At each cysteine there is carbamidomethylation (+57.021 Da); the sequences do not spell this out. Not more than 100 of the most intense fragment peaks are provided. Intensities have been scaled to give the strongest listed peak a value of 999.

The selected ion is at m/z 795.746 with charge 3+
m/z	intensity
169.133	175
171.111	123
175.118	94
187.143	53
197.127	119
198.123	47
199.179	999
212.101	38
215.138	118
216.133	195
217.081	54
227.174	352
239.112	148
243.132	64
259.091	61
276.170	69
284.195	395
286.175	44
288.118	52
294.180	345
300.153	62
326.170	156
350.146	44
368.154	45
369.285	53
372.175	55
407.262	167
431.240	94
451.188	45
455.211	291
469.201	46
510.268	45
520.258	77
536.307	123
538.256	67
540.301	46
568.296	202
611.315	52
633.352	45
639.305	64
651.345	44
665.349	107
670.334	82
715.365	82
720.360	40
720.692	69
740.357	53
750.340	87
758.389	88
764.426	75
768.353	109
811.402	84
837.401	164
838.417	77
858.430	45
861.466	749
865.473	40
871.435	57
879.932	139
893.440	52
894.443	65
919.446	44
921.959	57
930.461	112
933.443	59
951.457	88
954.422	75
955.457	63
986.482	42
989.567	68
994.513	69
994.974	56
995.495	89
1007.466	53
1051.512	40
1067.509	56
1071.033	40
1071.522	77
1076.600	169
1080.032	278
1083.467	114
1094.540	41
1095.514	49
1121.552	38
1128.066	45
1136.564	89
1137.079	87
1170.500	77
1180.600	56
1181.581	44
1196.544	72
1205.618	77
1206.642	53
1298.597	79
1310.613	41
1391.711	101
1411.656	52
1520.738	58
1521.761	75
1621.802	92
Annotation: 294.18: y2 +FK | 407.26: y3 +I | 536.31: y4 +E | 665.35: y5 +E | 861.47: y7 +PV | 431.24: y7++ | 989.57: y8 +K | 1076.60: y9 +S | 1205.62: y10 +E | 1391.71: y11 +W | 1520.74: y12 +E | 879.93: y14++ +HT | 930.46: y15++ +T | 994.97: y16++ +E | 1051.51: y17++ +L | 1080.03: y18++ +G | 720.36: y18+++ | 1136.56: y19++ +L | 227.17: b2 +IL | 284.20: b3 +G | 764.43: b7 | 865.47: b8 +T | 994.51: b9 +E | 1180.60: b10 +W | 1621.80: b14 | 811.40: b14++ | 276.17: y2-H2O | 871.44: y14-NH3++ | 921.96: y15-NH3++ | 986.48: y16-NH3++ | 1071.03: y18-H2O++ | 1071.52: y18-NH3++ | 1128.07: y19-NH3++ | 199.18: a2 | 169.13: internal PV-CO | 171.11: internal LG | 197.13: internal PV | 198.12: internal SK-H2O | 215.14: internal LE-CO | 216.13: internal SK | 217.08: internal ES | 239.11: internal TH | 243.13: internal LE | 259.09: internal EE | 300.15: internal GLE | 326.17: internal PVE | 350.15: internal ETH-H2O | 368.15: internal ETH | 372.18: internal EEI | 455.21: internal PVEE | 469.20: internal ETHT | 568.30: internal PVEEI | 715.37: internal PVEEIF | 720.69: y18+++ 13C
First choice: ILGLETHTEWESKPVEEIFK
Reliability: almost certain
Competing matches: none found
Modifications: none
Monoisotopic mass: 2384.2264 Da
Matched intensity: 72%

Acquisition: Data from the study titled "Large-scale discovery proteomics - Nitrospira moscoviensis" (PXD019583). Organism of origin: Nitrospira moscoviensis. The sample: run type: fraction series; strain: M-1; genome: NZ_CP011801.1; material: cells; medium: NOB mineral salts medium with nitrite; setting: membrane bioreactor, steady state; extract: soluble protein fraction, high pH reversed-phase fractionated; fraction: high pH fraction 6. The protease used was trypsin. The experiment used Q Exactive as its mass spectrometer.